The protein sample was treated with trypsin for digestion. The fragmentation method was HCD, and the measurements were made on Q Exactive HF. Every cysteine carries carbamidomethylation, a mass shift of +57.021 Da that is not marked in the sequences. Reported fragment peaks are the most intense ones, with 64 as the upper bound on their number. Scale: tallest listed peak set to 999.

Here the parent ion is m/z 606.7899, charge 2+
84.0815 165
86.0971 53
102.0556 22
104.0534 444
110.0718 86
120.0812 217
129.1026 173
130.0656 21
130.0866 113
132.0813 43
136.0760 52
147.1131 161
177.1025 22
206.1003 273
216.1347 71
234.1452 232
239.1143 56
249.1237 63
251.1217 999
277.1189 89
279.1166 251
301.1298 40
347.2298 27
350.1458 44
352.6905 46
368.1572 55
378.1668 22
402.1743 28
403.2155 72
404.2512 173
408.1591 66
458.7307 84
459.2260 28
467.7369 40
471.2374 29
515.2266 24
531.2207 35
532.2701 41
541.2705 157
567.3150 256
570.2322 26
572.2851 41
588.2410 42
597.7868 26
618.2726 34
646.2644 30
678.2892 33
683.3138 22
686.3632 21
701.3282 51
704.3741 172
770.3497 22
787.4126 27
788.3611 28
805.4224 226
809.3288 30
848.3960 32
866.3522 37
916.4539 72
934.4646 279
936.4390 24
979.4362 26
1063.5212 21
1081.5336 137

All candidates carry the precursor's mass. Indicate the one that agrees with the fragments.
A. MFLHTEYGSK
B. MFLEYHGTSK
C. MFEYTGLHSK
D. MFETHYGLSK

Candidate D.

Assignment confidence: 99%
Peak annotations:
- y1, 147.1131
- y2, 234.1452
- y3, 347.2298
- y4, 404.2512
- y5, 567.3150
- y6, 704.3741
- y6++, 352.6905
- y7, 805.4224
- y7++, 403.2155
- y8, 934.4646
- y8++, 467.7369
- y9, 1081.5336
- y9++, 541.2705
- b2, 279.1166
- b3, 408.1591
- b5, 646.2644
- b6, 809.3288
- b7, 866.3522
- b8, 979.4362
- y1-H2O, 129.1026
- y1-NH3, 130.0866
- y2-H2O, 216.1347
- y6-H2O, 686.3632
- y7-H2O, 787.4126
- y8-H2O, 916.4539
- y8-H2O++, 458.7307
- y8-NH3++, 459.2260
- y9-H2O, 1063.5212
- y9-H2O++, 532.2701
- a2, 251.1217
- a5, 618.2726
- precursor-H2O++, 597.7868
- int. TH, 239.1143
- int. FE-CO, 249.1237
- int. FE, 277.1189
- int. HY, 301.1298
- int. ETH-H2O, 350.1458
- int. ETH, 368.1572
- int. FET, 378.1668
- int. HYGL, 471.2374
- int. FETH, 515.2266
- int. ETHY, 531.2207
- Imm-K-NH3, 84.0815
- Imm-L/I, 86.0971
- Imm-E, 102.0556
- Imm-M, 104.0534
- Imm-H, 110.0718
- Imm-F, 120.0812
- Imm-Y, 136.0760